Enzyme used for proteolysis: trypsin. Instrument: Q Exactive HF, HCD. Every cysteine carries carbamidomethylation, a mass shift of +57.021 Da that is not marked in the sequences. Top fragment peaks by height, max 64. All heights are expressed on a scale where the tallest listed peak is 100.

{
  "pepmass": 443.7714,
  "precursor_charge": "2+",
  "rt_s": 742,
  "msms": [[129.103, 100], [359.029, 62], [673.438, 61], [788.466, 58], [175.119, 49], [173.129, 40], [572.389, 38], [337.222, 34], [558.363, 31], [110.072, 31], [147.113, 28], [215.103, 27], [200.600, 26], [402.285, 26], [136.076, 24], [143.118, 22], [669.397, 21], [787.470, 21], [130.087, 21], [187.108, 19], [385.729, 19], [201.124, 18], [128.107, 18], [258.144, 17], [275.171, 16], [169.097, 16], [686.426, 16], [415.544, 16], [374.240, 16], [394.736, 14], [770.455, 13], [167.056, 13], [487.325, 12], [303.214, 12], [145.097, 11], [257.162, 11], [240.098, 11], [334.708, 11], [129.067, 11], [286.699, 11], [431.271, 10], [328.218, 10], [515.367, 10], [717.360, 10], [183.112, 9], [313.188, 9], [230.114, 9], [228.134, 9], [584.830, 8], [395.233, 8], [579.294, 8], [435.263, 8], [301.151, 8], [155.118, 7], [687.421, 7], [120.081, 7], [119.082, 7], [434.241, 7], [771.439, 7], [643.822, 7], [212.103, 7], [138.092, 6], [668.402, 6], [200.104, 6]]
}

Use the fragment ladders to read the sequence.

The precursor ion at m/z 443.7714 carries charge 2+, so its neutral mass is 885.528 Da.

The y series goes from the C-terminus, and its starting value is water plus a proton (19.018):
y1 147.113: +128.095 = K
y2 275.171: +128.058 = Q
y3 374.240: +99.069 = V
y4 487.325: +113.085 = L/I
y5 558.363: +71.038 = A
y6 686.426: +128.063 = Q
y7 787.470: +101.044 = T
Gap from the last y ion to MH+: 99.07 = V

The spectrum matches VTQALVQK, whose calculated mass is 885.528 Da. These steps cannot tell L from I.

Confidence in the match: 99%
Annotation: 129.103 (y1-H2O), 130.087 (y1-NH3), 147.113 (y1), 173.129 (a2), 183.112 (b2-H2O), 201.124 (b2), 257.162 (y2-H2O), 258.144 (y2-NH3), 275.171 (y2), 301.151 (internal TQA), 313.188 (internal QAL), 374.240 (y3), 385.729 (y7-NH3++), 435.263 (parent-NH3++), 487.325 (y4), 558.363 (y5), 669.397 (y6-NH3), 686.426 (y6), 787.470 (y7)